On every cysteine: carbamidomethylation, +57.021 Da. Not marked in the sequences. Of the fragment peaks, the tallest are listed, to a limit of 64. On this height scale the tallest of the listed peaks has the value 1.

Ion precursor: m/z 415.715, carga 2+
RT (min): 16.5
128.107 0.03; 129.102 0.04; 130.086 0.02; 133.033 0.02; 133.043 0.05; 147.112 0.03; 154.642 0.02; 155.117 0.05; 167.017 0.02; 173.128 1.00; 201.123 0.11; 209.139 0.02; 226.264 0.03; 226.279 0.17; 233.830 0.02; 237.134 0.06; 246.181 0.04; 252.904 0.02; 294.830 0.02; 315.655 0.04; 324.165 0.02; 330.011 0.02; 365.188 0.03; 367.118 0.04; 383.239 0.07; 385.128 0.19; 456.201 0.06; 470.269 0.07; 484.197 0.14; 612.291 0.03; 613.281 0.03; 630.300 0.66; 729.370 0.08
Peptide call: TVCSHVK
Probability correct: 99%
Mods: only the fixed ones; Formula: C34H59N11O11S; Backbone bonds with an ion: 6 of 6; Protein's organism: Chlamydomonas reinhardtii; Measured neutral mass: 829.415 Da
Assigned peaks:
- y1, 147.11
- y2, 246.18
- y3, 383.24
- y4, 470.27
- y5, 630.30
- y5^2, 315.66
- y6, 729.37
- y6^2, 365.19
- b2, 201.12
- y1-18, 129.10
- y1-17, 130.09
- y5-18, 612.29
- y5-17, 613.28
- a2, 173.13
- internal HV-28, 209.14
- internal HV, 237.13
- internal SHV, 324.17
- internal CSH-18, 367.12
- internal CSH, 385.13
- internal VCSH, 484.20
- immonium C(cam), 133.04

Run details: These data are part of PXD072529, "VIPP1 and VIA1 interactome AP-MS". The study covers Synechocystis sp. PCC 6803 and Chlamydomonas reinhardtii. Experimental condition: extract: co-immunoprecipitation eluate, in-gel trypsin digest. Peptides were produced with trypsin as the protease. The technique used to fragment the peptides was HCD.